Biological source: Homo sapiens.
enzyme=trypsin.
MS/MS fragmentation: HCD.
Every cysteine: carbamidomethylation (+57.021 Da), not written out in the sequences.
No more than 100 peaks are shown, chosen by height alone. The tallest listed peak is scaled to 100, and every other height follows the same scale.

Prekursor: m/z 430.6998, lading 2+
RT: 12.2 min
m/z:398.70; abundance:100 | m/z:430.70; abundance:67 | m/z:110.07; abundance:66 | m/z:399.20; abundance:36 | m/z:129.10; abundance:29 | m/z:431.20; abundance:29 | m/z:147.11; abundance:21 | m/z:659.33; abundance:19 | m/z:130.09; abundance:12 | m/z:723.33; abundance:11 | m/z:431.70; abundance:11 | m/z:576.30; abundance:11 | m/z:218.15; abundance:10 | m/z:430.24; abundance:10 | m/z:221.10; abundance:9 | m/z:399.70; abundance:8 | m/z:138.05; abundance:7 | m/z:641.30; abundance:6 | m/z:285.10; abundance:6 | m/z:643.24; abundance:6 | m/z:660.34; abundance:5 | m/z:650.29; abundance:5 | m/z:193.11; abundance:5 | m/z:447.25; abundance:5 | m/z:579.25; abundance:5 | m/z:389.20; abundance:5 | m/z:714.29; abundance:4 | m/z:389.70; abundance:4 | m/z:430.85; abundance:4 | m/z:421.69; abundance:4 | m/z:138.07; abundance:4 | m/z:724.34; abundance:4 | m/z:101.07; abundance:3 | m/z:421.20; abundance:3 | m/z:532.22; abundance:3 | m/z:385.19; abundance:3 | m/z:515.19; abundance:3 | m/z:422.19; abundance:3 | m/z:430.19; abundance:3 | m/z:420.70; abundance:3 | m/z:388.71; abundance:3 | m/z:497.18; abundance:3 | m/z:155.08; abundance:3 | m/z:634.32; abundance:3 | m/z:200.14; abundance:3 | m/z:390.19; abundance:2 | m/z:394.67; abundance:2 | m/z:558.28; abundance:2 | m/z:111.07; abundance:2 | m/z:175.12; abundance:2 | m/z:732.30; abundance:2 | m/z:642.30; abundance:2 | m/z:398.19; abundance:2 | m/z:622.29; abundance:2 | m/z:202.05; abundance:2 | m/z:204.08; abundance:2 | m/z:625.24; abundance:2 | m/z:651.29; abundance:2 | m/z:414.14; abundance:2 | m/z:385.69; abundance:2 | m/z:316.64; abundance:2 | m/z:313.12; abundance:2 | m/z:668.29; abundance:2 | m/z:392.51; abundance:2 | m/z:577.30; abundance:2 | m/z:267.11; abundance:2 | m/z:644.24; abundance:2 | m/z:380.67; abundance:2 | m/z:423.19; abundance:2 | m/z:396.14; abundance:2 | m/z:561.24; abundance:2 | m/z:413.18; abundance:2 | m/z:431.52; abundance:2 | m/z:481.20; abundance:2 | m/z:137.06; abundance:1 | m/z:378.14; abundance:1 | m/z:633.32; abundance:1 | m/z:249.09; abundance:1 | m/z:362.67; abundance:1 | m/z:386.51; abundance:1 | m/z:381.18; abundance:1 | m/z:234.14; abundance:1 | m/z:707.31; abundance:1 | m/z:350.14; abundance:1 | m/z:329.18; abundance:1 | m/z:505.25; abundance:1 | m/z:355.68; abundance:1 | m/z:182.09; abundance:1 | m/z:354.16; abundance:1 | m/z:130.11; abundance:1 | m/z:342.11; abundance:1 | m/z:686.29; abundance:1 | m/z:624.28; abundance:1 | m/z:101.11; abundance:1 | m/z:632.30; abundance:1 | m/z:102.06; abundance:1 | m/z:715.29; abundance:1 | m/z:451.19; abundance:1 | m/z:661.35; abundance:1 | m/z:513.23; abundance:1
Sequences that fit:
- HM[Oxidation]ETQAK | confident
Modified residues: oxidation on M2
Molecular formula: C34H57N11O13S
Calculated monoisotopic mass: 859.3858 Da
Mass error: -0.9 ppm
Share of listed intensity explained: 80%
Cleavages seen: 6 of 6
From protein: Laminin subunit alpha-3 (LAMA3, Q16787)
Position in protein: 1862-1868
Protein's organism: Homo sapiens
Precursor neutral mass: 859.385 Da
Residues the ladder does not order: none
Matched peaks: p-CH4SO++ (398.70), p++ (430.70), imm H (110.07), p-CH4SO++ isotope (399.20), y1-H2O (129.10), p++ isotope (431.20), y1 (147.11), y6-CH4SO (659.33), y1-NH3 (130.09), y6 (723.33), p++ 2nd isotope (431.70), y5 (576.30), y2 (218.15), b2-CH4SO (221.10), p-CH4SO++ 2nd isotope (399.70), b2 (285.10), b5 (643.24), y6-CH4SO isotope (660.34), b6-CH4SO (650.29), y4 (447.25), b5-CH4SO (579.25), b6 (714.29), p-H2O++ (421.69), y6 isotope (724.34), imm Q (101.07), b4 (515.19), ETQA internal (430.19), b4-H2O (497.18), y2-H2O (200.14), y5-H2O (558.28), imm H isotope (111.07), b5-H2O (625.24), b6-CH4SO isotope (651.29), b3 (414.14), b5-H2O++ (313.12), y5 isotope (577.30), b5 isotope (644.24), b4-H2O++ (249.09), y3-NH3 (329.18), y1-H2O isotope (130.11), a6 (686.29), imm K (101.11), imm E (102.06), b6 isotope (715.29), b4-CH4SO (451.19), y6-CH4SO 2nd isotope (661.35)